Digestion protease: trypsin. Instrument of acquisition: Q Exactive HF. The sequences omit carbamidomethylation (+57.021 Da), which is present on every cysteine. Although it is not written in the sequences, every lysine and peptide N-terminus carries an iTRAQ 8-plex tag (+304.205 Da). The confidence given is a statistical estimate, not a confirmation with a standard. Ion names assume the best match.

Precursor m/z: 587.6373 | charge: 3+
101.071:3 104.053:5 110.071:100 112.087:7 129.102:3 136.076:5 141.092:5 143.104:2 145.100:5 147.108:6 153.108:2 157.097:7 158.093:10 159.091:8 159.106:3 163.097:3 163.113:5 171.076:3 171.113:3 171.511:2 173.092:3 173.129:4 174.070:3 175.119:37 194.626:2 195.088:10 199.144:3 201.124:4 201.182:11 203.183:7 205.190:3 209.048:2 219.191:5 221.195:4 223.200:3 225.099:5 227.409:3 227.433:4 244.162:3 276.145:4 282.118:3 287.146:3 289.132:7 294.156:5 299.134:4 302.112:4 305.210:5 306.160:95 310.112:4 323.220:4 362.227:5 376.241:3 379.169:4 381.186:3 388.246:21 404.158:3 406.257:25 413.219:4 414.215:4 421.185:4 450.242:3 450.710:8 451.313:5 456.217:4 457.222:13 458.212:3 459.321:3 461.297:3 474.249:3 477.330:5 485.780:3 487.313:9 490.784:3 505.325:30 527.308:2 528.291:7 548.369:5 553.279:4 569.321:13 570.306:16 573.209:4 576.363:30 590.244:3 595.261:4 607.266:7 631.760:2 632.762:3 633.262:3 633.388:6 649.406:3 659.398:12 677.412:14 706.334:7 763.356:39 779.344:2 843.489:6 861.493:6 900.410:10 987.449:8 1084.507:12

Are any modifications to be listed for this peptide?
No modification to report.

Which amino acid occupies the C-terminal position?
Arginine, symbol R.

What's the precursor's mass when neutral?
It comes to 1759.890 Da, via (m/z − 1.00728) × 3.

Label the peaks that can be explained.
[(175.119, "y1 +R"), (306.160, "y2 +M"), (421.185, "y3 +D"), (607.266, "y4 +W"), (706.334, "y5 +V"), (763.356, "y6 +G"), (900.410, "y7 +H"), (450.710, "y7++"), (987.449, "y8 +S"), (1084.507, "y9 +P"), (406.257, "b1 +T"), (505.325, "b2 +V"), (576.363, "b3 +A"), (677.412, "b4 +T"), (861.493, "b6 +PS"), (528.291, "b8++ +HG"), (158.093, "y1-NH3"), (289.132, "y2-NH3"), (404.158, "y3-NH3"), (590.244, "y4-NH3"), (487.313, "b2-H2O"), (659.398, "b4-H2O"), (843.489, "b6-H2O"), (490.784, "b7-H2O++"), (477.330, "a2"), (548.369, "a3"), (129.102, "int(GV-CO)"), (157.097, "int(GV)"), (171.113, "int(VA)"), (173.092, "int(AT)"), (195.088, "int(HG)"), (225.099, "int(SH)"), (282.118, "int(SHG)"), (294.156, "int(HGV)"), (302.112, "int(WD)"), (379.169, "int(PSHG)"), (381.186, "int(SHGV)"), (104.053, "Imm-M"), (110.071, "Imm-H"), (112.087, "Imm-R-NH3"), (159.091, "Imm-W"), (305.210, "intact tag")]

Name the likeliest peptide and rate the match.
TVATPSHGVWDMR, very high

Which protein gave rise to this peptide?
Protein argonaute-3 (AGO3, A0A452E977), residues 427 to 439 (shared; other genes: 8).

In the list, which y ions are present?
y1, y2, y3, y4, y5, y6, y7, y8 and y9.

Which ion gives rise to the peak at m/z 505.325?
The ion observed at m/z 505.325 is b2. It represents the first 2 residues (TV), charge 1+.